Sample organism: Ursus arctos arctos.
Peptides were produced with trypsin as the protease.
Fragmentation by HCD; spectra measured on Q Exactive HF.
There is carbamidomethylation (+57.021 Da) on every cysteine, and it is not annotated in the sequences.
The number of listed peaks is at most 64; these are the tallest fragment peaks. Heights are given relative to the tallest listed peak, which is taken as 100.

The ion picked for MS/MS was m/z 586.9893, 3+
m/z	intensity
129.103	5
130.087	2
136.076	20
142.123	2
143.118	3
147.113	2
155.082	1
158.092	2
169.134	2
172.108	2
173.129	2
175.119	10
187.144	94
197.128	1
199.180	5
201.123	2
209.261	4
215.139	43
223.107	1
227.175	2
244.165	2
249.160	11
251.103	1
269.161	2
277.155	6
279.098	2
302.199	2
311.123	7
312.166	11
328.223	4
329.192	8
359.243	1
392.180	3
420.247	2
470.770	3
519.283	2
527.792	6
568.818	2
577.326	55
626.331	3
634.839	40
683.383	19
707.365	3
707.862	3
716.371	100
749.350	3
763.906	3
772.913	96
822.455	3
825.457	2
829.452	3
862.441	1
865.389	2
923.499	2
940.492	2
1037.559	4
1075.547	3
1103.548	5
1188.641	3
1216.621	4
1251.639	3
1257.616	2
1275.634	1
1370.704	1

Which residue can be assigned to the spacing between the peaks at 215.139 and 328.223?
The gap comes to 113.084. The residue that fits is leucine or isoleucine (L/I), residue mass 113.084.

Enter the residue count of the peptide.
16 amino acid residues.

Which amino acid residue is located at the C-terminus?
Residue: arginine (R).

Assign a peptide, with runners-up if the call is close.
1) TLIYDVNTRPSGIPGR, 99%

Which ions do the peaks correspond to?
175.119 is y1, 329.192 is y3, 683.383 is y7, 420.247 is y8++, 470.770 is y9++, 527.792 is y10++, 577.326 is y11++, 634.839 is y12++, 716.371 is y13++, 772.913 is y14++, 829.452 is y15++, 215.139 is b2, 328.223 is b3, 158.092 is y1-NH3, 312.166 is y3-NH3, 822.455 is y8-NH3, 923.499 is y9-NH3, 519.283 is y10-NH3++, 568.818 is y11-NH3++, 1251.639 is y12-NH3, 626.331 is y12-NH3++, 707.862 is y13-NH3++, 763.906 is y14-H2O++, 197.128 is b2-H2O, 187.144 is a2, 155.082 is int(PG), 199.180 is int(LI-CO), 227.175 is int(LI), 249.160 is int(IY-CO), 251.103 is int(YD-CO), 277.155 is int(IY), 279.098 is int(YD), 392.180 is int(IYD), 136.076 is Imm-Y

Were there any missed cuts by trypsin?
No missed cleavages.